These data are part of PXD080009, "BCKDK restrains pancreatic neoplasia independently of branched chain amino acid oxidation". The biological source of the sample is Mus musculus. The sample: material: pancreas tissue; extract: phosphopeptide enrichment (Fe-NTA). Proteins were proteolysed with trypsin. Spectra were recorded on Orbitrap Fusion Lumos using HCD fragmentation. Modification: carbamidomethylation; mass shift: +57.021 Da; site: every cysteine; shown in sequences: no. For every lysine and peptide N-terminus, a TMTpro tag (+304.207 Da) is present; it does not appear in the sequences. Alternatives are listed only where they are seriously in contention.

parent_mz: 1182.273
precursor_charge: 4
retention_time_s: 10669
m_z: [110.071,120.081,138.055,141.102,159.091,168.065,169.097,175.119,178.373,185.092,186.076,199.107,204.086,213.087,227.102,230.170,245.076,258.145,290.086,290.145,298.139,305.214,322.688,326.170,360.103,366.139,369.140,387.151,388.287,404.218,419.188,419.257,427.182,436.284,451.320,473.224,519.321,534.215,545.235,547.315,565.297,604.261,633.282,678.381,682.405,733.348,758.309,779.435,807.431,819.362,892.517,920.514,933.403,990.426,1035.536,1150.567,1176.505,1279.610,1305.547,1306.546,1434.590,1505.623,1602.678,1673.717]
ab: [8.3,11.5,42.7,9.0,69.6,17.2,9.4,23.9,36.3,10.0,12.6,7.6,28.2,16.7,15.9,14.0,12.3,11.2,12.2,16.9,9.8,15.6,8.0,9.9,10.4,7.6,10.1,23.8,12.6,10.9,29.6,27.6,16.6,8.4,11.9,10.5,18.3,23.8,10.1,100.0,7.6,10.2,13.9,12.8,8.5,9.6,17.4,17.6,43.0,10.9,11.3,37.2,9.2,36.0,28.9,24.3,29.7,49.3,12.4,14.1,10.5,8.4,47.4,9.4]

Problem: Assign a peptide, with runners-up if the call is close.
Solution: NQPYIDDEWSGLNGLSSADPSSDWNAPAEEWGNWVDEDR
Certainty: confident, 99%
Other possibilities: nothing close

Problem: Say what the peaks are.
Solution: 141.102 internal-AP-CO, 159.091 W immonium, 169.097 internal-AP, 175.119 y(1), 185.092 internal-PS, 213.087 internal-DP, 245.076 internal-DE, 258.145 internal-SGL, 290.145 y(2), 298.139 internal-PAE, 305.214 tag ion, 360.103 internal-DDE, 387.151 internal-DPSS, 419.188 y(3), 419.257 b(1), 427.182 internal-PAEE, 519.321 a(2), 534.215 y(4), 547.315 b(2), 604.261 internal-PYIDD, 633.282 y(5), 779.435 a(4), 807.431 b(4), 819.362 y(6), 892.517 a(5), 920.514 b(5), 933.403 y(7), 990.426 y(8), 1035.536 b(6), 1150.567 b(7), 1176.505 y(9), 1279.610 b(8), 1305.547 y(10), 1306.546 y(10) iso1, 1434.590 y(11), 1505.623 y(12), 1602.678 y(13), 1673.717 y(14)

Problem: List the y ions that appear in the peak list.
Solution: y1, y2, y3, y4, y5, y6, y7, y8, y9, y10, y11, y12, y13 and y14.

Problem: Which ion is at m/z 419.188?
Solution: Ion y(3) is the peak at m/z 419.188: the last 3 residues (EDR), charge 1+.

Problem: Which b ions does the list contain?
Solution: b1, b2, b4, b5, b6, b7 and b8.

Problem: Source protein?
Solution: Protein LYRIC (Mtdh, Q80WJ7), residues 368 to 406.